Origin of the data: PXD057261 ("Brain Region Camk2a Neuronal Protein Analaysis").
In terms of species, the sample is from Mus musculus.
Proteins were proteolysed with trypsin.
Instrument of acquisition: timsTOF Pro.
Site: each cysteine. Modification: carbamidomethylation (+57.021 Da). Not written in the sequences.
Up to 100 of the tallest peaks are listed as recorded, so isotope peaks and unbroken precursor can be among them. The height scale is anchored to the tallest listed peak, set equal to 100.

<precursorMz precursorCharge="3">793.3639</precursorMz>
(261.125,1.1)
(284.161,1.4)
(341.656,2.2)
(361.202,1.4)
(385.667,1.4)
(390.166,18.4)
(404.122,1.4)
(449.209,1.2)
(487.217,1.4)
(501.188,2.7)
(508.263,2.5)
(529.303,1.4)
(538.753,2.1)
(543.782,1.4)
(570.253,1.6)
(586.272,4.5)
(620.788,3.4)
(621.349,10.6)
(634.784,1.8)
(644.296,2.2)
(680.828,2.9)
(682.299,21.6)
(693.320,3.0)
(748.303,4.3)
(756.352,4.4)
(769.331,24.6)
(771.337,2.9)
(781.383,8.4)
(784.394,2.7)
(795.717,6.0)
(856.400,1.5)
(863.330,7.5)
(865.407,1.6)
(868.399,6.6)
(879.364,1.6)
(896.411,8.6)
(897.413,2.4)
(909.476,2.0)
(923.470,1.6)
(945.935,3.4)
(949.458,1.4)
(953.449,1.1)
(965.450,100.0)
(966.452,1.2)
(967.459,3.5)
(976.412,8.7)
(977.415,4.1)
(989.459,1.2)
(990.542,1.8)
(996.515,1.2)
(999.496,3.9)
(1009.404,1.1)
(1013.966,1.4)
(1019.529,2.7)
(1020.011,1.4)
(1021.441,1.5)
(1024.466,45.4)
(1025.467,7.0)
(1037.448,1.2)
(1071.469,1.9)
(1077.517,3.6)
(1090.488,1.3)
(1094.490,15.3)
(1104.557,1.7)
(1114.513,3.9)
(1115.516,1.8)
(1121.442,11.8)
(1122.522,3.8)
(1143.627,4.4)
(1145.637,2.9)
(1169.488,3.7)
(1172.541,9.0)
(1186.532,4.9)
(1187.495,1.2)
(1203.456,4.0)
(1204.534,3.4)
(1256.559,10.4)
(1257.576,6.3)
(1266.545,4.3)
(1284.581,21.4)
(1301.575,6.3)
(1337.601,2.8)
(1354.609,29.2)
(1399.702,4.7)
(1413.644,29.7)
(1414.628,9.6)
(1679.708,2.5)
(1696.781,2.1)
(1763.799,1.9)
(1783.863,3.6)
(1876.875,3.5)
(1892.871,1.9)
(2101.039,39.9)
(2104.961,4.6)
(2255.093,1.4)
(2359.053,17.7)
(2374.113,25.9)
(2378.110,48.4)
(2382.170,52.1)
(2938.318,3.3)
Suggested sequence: RGFFICDQPYEPVSPYSCR (99%)
Theoretical neutral mass: 2377.0620 Da
Matched intensity: 47%
Species: Mus musculus
Interpreted peaks:
261.125: int(PY)
284.161: int(PVS)
341.656: y5^2
361.202: b3
390.166: int(PYE)
404.122: int(CDQ)
487.217: int(PYEP)
508.263: b4
538.753: y9-H2O^2
621.349: b5
682.299: y5
769.331: y6
781.383: b6
868.399: y7
879.364: y14^2
896.411: b7
897.413: b7 13C
965.450: y8
966.452: y8 13C
1013.966: b17-NH3^2
1024.466: b8
1025.467: b8 13C
1094.490: y9
1284.581: b10
1337.601: y11-NH3
1354.609: y11
1413.644: b11
1696.781: b14